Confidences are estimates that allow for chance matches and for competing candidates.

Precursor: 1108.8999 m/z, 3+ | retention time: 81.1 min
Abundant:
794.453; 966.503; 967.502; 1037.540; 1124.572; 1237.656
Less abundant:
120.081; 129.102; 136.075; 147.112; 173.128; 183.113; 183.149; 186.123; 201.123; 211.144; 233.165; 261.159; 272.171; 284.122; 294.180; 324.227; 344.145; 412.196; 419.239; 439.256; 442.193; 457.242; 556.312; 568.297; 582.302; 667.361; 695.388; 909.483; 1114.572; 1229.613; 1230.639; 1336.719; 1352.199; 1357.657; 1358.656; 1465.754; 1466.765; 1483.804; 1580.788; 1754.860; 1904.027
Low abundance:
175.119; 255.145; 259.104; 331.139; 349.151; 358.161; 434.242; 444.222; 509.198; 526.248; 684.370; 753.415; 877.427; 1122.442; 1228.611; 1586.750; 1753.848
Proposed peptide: ISSGNYDQEQ(deam)LGKPIIDEVLSAGDVLYFPR
Reliability: 50%
Could also be: ISSGNYDQEQLGKPIIDEVLSAGDVLYFPR at M+1 - 25%; ISSGNYDQ(deam)EQLGKPIIDEVLSAGDVLYFPR - 15%; ISSGN(deam)YDQEQLGKPIIDEVLSAGDVLYFPR - 5%
Protein: Bifunctional lysine-specific demethylase and histidyl-hydroxylase NO66 (NO66, Q7K4H4)
Protein's organism: Drosophila melanogaster
Fragment matches (first sequence): {"175.12": "y1 +R", "272.17": "y2 +P", "419.24": "y3 +F", "582.30": "y4 +Y", "695.39": "y5 +L", "794.45": "y6 +V", "909.48": "y7 +D", "966.50": "y8 +G", "1037.54": "y9 +A", "1124.57": "y10 +S", "1237.66": "y11 +L", "1336.72": "y12 +V", "1465.75": "y13 +E", "1580.79": "y14 +D", "1904.03": "y17 +PII", "1230.64": "y22²⁺", "1352.20": "y24²⁺ +DQ", "201.12": "b2 +IS", "255.15": "y2-NH3", "183.11": "b2-H2O", "442.19": "b5-NH3", "173.13": "a2", "183.15": "int PI-CO", "186.12": "int GK", "211.14": "int PI", "259.10": "int SGN", "324.23": "int PII", "344.15": "int DEV", "358.16": "int IDE", "439.26": "int PIID", "568.30": "int PIIDE", "667.36": "int PIIDEV", "120.08": "immonium F", "136.08": "immonium Y", "1466.77": "y13+i"}

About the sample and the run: The sample comes from Drosophila melanogaster. The study asks how piRNA precursors from dual-strand clusters in Drosophila ovaries are exported from the nucleus, and identifies Bootlegger and Nxf3 as required factors. Nxf3 was immunoprecipitated from wild-type ovaries and its co-purifying proteins were identified by mass spectrometry. Sample details: strain: w1118; material: ovary; genotype: wild type (control); time: 3-5 days old; treatment: Nxf3 immunoprecipitation; extract: anti-Nxf3 immunoprecipitate, on-bead trypsin digest. Enzyme: trypsin. MS2 spectra: HCD, acquired on Q Exactive HF.